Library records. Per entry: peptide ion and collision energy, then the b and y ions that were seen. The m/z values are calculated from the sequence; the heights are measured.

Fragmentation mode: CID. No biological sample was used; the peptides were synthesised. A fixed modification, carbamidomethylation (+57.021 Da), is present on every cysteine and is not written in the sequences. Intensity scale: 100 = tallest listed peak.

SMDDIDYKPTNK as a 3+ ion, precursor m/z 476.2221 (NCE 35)
147.113 1 y1
219.080 5 b2
230.132 1 y4++
261.156 1 y2
294.179 1 y5++
334.107 1 b3
362.203 1 y3
375.711 8 y6++
433.224 1 y7++
449.134 1 b4
459.256 2 y4
489.766 2 y8++
533.232 1 b9++
547.280 3 y9++
562.218 1 b5
587.351 1 y5
604.793 100 y10++
640.777 1 b11++
670.314 5 y11++
677.245 2 b6
750.414 1 y6
840.308 1 b7
865.441 1 y7
968.403 1 b8
978.525 1 y8
1065.456 1 b9

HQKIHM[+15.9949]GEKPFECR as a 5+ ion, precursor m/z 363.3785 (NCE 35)
132.078 1 b3+++
133.566 1 b2++
168.078 2 y2++
169.773 1 b4+++
175.119 8 y1
197.614 1 b3++
215.459 8 b5+++
232.600 1 y3++
254.156 3 b4++
264.471 10 b6+++
266.125 9 b2
279.474 1 y6+++
283.478 6 b7+++
306.134 3 y4++
322.488 100 y7+++
322.685 100 b5++
335.150 90 y2
354.660 25 y5++
369.191 52 b9+++
390.507 39 y9+++
394.220 5 b3
396.203 3 b6++
401.541 5 b10+++
418.708 16 y6++
424.713 3 b7++
436.194 13 y10+++
450.564 56 b11+++
464.192 23 y3
473.888 18 y11+++
483.229 5 y7++
489.235 13 b8++
493.578 13 b12+++
507.304 11 b4
511.740 32 y8++
553.282 5 b9++
559.273 1 y13+++
585.258 4 y9++
611.261 3 y4
644.363 1 b5
653.787 1 y10++
708.313 6 y5
710.329 1 y11++
791.398 1 b6
836.408 1 y6

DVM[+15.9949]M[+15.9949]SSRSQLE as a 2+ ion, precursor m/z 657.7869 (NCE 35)
215.103 1 b2
261.145 11 y2
360.188 1 y6++
362.138 3 b3
389.203 1 y3
463.689 1 b8++
476.235 6 y4
477.221 4 y8++
509.173 4 b4
527.718 17 b9++
550.739 27 y9++
584.260 100 b10++
596.205 4 b5
600.273 3 y10++
632.336 9 y5
683.237 2 b6
719.368 6 y6
806.400 6 y7
839.339 16 b7
926.371 4 b8
953.436 6 y8
1054.429 29 b9
1100.471 2 y9
1167.513 4 b10
1199.539 1 y10

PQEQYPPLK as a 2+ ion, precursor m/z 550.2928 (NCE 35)
226.119 29 b2
260.197 2 y2
309.186 1 y5++
355.161 17 b3
357.250 12 y3
373.216 1 y6++
454.302 91 y4
483.220 12 b4
501.766 10 y8++
617.366 18 y5
646.283 42 b5
743.336 9 b6
745.424 21 y6
840.389 1 b7
874.467 100 y7
953.473 25 b8
1002.525 12 y8

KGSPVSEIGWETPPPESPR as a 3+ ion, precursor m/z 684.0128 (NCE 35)
235.142 1 b5++
272.172 2 y2
273.156 1 b3
278.658 1 b6++
293.153 5 y5++
341.680 12 y6++
343.179 1 b7++
359.204 13 y3
370.208 1 b4
390.206 78 y7++
399.721 1 b8++
428.232 1 b9++
440.730 19 y8++
469.277 3 b5
488.246 4 y4
505.251 2 y9++
521.272 10 b10++
556.309 4 b6
585.299 36 y5
585.793 36 b11++
598.291 5 y10++
636.317 100 b12++
682.352 10 y6
683.344 2 y12++
684.843 1 b13++
685.352 1 b7
733.370 2 b14++
747.865 2 y13++
779.405 90 y7
791.381 1 y14++
798.436 12 b8
846.417 8 b16++
855.457 10 b9
880.452 16 y8
889.441 1 y16++
889.933 3 b17++
932.957 2 y17++
938.460 1 b18++
961.468 1 y18++
1009.495 4 y9
1041.536 17 b10
1170.579 14 b11
1195.574 1 y10
1252.596 1 y11
1271.627 32 b12
1368.679 1 b13

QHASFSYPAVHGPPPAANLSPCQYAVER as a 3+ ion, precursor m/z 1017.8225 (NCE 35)
286.135 1 b5++
304.162 2 y2
337.162 3 b3
383.198 2 y6++
403.230 4 y3
463.213 2 y7++
474.267 5 y4
495.227 2 b9++
511.740 8 y8++
544.762 1 b10++
555.256 6 y9++
571.262 3 b5
613.291 5 b11++
637.330 8 y5
658.294 3 b6
690.328 2 b13++
704.338 2 y12++
765.389 4 y6
787.381 16 b15++
788.383 8 y14++
821.358 5 b7
836.909 24 y15++
858.418 4 b17++
885.436 67 y16++
913.946 85 y17++
915.440 16 b18++
918.410 8 b8
925.420 30 y7
982.476 70 y18++
989.448 26 b9
1022.472 35 y8
1032.010 5 y19++
1064.024 2 b21++
1067.529 6 y20++
1088.516 6 b10
1109.504 58 y9
1116.055 67 y21++
1197.587 38 y22++
1222.589 19 y10
1225.575 4 b11
1241.103 87 y23++
1282.596 4 b12
1289.600 3 b24++
1314.637 39 y24++
1336.631 22 y11
1358.153 70 y25++
1374.653 3 b26++
1379.649 1 b13
1393.671 100 y26++
1407.669 9 y12
1439.174 3 b27++
1476.702 1 b14
1478.706 2 y13
1575.758 6 y14
1644.792 1 b16
1672.811 5 y15
1715.829 1 b17
1769.864 6 y16
1826.885 5 y17
1829.872 1 b18

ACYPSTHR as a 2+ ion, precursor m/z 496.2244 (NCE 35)
175.119 6 y1
232.075 33 b2
250.632 1 y4++
299.159 3 y5++
312.178 4 y2
380.690 31 y6++
395.138 17 b3
409.169 3 b7++
413.226 4 y3
460.706 16 y7++
500.258 1 y4
579.223 4 b5
597.310 100 y5
680.271 6 b6
760.374 60 y6
817.330 3 b7
920.404 1 y7